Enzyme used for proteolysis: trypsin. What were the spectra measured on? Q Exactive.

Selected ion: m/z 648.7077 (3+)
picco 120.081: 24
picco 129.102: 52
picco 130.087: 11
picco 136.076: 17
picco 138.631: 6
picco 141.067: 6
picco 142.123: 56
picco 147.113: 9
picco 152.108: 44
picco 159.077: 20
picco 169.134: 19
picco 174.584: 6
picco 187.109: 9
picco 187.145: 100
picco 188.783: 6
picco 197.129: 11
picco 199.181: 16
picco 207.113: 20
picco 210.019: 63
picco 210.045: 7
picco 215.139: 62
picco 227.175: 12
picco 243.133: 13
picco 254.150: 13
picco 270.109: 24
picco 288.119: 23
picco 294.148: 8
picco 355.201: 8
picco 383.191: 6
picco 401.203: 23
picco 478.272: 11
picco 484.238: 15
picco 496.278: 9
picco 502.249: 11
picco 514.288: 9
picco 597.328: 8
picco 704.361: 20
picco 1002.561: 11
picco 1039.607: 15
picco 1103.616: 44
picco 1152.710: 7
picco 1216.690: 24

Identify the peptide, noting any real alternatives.
LTGTELIITGIKPELAM(ox)K (0.99)

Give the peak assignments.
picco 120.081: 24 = ?
picco 129.102: 52 = y(1)-H2O
picco 130.087: 11 = y(1)-NH3
picco 136.076: 17 = ?
picco 138.631: 6 = ?
picco 141.067: 6 = internal TG-H2O
picco 142.123: 56 = ?
picco 147.113: 9 = y(1)
picco 152.108: 44 = ?
picco 159.077: 20 = internal TG
picco 169.134: 19 = ?
picco 174.584: 6 = y(3)-NH3 2+
picco 187.109: 9 = ?
picco 187.145: 100 = a(2)
picco 188.783: 6 = ?
picco 197.129: 11 = b(2)-H2O
picco 199.181: 16 = internal LI-CO
picco 207.113: 20 = ?
picco 210.019: 63 = ?
picco 210.045: 7 = ?
picco 215.139: 62 = b(2)
picco 227.175: 12 = internal LI
picco 243.133: 13 = internal EL
picco 254.150: 13 = b(3)-H2O
picco 270.109: 24 = internal GTE-H2O
picco 288.119: 23 = internal GTE
picco 294.148: 8 = y(2)
picco 355.201: 8 = b(4)-H2O
picco 383.191: 6 = ?
picco 401.203: 23 = internal GTEL
picco 478.272: 11 = y(4)
picco 484.238: 15 = b(5)-H2O
picco 496.278: 9 = ?
picco 502.249: 11 = b(5)
picco 514.288: 9 = ?
picco 597.328: 8 = b(6)-H2O
picco 704.361: 20 = y(6)
picco 1002.561: 11 = y(9)
picco 1039.607: 15 = y(10)-CH4SO
picco 1103.616: 44 = y(10)
picco 1152.710: 7 = ?
picco 1216.690: 24 = y(11)

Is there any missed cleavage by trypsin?
There are none.